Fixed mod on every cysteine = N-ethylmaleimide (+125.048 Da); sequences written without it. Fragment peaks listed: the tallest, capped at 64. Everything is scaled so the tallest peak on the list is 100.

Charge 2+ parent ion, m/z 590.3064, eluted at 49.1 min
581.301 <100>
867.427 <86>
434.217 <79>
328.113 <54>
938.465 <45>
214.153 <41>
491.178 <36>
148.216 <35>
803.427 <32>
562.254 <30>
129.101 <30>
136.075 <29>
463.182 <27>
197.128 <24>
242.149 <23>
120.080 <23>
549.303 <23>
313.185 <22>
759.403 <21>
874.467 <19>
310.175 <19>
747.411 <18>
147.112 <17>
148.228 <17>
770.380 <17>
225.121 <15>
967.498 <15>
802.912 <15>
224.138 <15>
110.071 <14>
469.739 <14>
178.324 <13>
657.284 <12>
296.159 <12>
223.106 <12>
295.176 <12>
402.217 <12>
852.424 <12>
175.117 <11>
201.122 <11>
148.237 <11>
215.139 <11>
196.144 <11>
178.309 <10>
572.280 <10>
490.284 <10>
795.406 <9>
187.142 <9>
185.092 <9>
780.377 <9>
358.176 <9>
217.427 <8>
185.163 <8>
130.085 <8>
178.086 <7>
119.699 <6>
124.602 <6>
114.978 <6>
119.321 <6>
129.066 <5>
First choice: QLAPLM[+15.9949]AEYK (99%)
Formula: C53H86N12O16S
Theoretical neutral mass: 1178.6005 Da
Matched intensity: 55%
Bond coverage: 6 of 9
Observed mass: 1178.598 Da
Ion assignments:
ion	m/z
y1-H2O	129.10
y1-NH3	130.09
immonium Y	136.08
y1	147.11
a2	214.15
b2-H2O	224.14
b2-NH3	225.12
b2	242.15
b3-H2O	295.18
b3-NH3	296.16
y2	310.18
b3	313.19
internal PLM[+15.9949]	358.18
y7-CH4SO 2+	402.22
y7 2+	434.22
y8 2+	469.74
parent-H2O 2+	581.30
y5	657.28
y6	770.38
y7-CH4SO	803.43
b8-H2O	852.42
y7	867.43
y8-CH4SO	874.47
y8	938.47

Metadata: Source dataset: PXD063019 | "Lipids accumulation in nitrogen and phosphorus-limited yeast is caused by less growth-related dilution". Species listed for the study: Yarrowia lipolytica and Rhodotorula toruloides. Experimental condition: strain: IFO0880; material: cells; method: label-free data-dependent acquisition, Orbitrap Fusion Lumos. The enzyme used for digestion was trypsin. Frag. method: HCD.